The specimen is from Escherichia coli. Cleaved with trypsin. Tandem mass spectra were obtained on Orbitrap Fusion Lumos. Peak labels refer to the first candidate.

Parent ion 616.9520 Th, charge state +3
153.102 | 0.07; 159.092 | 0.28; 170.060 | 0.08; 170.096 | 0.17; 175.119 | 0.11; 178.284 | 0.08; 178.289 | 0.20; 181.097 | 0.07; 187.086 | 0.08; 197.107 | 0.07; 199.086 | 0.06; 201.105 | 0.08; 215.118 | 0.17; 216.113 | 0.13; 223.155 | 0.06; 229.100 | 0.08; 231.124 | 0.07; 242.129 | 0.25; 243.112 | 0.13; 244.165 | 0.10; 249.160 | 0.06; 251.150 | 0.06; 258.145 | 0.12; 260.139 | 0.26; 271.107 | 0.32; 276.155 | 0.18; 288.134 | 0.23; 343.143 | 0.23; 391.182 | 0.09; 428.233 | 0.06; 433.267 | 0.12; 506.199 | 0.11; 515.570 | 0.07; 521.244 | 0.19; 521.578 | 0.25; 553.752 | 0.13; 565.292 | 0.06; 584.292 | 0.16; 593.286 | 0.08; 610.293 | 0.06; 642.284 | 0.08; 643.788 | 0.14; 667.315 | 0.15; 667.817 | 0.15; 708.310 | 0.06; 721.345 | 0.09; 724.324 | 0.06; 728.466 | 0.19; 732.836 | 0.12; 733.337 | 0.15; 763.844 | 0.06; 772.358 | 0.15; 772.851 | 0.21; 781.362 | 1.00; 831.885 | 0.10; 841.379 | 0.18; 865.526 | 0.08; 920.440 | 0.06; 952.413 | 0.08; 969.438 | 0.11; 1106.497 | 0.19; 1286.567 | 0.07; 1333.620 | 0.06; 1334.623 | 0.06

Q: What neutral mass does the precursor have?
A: Evaluating 3 × (m/z − 1.00728) gives 1847.834 Da.

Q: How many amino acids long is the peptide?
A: Its length is 15 residues.

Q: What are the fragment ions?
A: 276.155 y2, 391.182 y3, 642.284 y5, 841.379 y7, 969.438 y8, 1106.497 y9, 553.752 y9^2, 610.293 y10^2, 1333.620 y11, 667.315 y11^2, 732.836 y12^2, 781.362 y13^2, 521.244 y13^3, 831.885 y14^2, 288.134 b2, 258.145 y2-H2O, 952.413 y8-NH3, 724.324 y12-NH3^2, 772.358 y13-H2O^2, 772.851 y13-NH3^2, 260.139 a2, 201.105 int. PM-CO, 223.155 int. LH-CO, 229.100 int. PM, 251.150 int. LH, 343.143 int. PMN, 593.286 int. PMNLH, 721.345 int. PMNLHQ, 159.092 immonium W, 521.578 y13^3 iso1, 667.817 y11^2 iso1, 733.337 y12^2 iso1, 1334.623 y11 iso1

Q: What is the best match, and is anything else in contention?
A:
1. WTPMNLHQAQNHDEK | confident, 99%